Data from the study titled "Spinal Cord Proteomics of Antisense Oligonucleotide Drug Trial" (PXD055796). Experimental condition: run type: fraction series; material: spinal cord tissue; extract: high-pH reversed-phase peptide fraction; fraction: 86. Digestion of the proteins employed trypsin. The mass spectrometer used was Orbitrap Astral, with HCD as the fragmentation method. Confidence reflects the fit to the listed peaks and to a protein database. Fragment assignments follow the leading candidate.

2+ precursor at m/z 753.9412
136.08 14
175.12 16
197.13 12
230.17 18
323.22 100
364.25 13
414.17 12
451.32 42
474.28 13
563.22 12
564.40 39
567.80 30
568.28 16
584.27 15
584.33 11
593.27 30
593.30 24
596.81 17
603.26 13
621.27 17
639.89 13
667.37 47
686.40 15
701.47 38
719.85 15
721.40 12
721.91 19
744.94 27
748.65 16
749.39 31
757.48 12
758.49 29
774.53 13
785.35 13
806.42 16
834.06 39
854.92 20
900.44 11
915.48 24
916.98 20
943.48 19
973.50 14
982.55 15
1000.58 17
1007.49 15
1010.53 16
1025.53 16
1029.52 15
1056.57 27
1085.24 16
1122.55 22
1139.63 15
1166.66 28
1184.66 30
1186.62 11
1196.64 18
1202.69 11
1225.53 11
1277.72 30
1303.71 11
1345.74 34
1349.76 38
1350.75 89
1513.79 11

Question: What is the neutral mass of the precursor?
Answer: By the relation M = (m/z − 1.00728) × 2, M is 1505.868 Da.

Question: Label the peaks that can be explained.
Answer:
* 451.32 = y1 +K[TMTpro]
* 564.40 = y2 +I
* 701.47 = y3 +H
* 758.49 = y4 +G
* 749.39 = b4
* 806.42 = b5 +G
* 943.48 = b6 +H
* 1056.57 = b7 +I
* 721.40 = a4
* 915.48 = a6
* 744.94 = parent-H2O^2

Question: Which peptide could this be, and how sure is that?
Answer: [TMTpro]-LDSEGHIK[TMTpro]
Probability correct: 95%

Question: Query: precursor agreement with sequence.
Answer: The theoretical m/z is 753.9422, which gives an error of -1.4 ppm.

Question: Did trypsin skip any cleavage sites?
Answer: Zero.

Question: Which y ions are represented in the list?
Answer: y1, y2, y3 and y4.